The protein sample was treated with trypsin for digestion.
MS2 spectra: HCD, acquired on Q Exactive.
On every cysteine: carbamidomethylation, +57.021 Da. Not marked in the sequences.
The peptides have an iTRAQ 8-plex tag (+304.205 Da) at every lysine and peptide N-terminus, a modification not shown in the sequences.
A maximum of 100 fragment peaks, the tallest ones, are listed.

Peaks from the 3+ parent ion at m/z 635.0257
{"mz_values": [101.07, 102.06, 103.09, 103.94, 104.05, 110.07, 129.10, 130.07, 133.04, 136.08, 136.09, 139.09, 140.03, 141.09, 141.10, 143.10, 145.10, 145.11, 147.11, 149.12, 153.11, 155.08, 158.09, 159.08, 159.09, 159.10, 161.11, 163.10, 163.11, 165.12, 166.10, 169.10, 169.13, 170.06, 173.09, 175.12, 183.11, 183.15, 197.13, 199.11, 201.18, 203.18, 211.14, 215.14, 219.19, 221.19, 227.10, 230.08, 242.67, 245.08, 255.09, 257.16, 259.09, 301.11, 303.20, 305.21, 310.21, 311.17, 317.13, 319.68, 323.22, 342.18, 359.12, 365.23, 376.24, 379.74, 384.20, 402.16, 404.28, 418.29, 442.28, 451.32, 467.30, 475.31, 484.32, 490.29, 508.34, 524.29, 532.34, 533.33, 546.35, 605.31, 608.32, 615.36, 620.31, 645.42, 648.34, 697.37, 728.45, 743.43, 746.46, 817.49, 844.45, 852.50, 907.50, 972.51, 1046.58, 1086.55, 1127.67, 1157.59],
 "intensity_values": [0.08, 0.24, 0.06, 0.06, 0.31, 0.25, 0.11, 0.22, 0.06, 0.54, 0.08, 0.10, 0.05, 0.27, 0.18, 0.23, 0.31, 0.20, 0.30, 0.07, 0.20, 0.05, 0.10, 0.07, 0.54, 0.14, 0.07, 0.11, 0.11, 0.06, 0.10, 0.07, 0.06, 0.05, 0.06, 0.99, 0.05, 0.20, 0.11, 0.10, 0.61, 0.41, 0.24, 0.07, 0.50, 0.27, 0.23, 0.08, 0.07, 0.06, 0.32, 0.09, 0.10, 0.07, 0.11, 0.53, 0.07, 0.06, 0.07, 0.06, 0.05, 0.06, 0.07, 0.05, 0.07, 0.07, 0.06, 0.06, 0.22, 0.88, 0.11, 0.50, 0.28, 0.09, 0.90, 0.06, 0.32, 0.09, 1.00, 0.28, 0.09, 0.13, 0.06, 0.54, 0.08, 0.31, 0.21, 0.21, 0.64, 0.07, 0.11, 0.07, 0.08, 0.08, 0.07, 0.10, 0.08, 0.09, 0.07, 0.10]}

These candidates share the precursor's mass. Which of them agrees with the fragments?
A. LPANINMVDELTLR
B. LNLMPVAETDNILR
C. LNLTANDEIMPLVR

Answer: C
Matched b and y ions by option: 2 for A, 4 for B and 14 for C.

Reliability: 0.99
Ion assignments: 532.34 = b2 | 175.12 = y1 | 484.32 = y4 | 418.29 = b1 | 728.45 = y6 | 615.36 = y5 | 305.21 = intact tag | 104.05 = imm. M | 645.42 = b3 | 467.30 = y4-NH3 | 102.06 = imm. E | 746.46 = b4 | 158.09 = y1-NH3 | 972.51 = y8 | 1157.59 = y10 | 257.16 = y2-NH3 | 1086.55 = y9 | 1046.58 = b7 | 242.67 = y4^2 | 310.21 = internal-PLV | 301.11 = internal-AND | 817.49 = b5 | 402.16 = internal-TAND | 342.18 = internal-IMP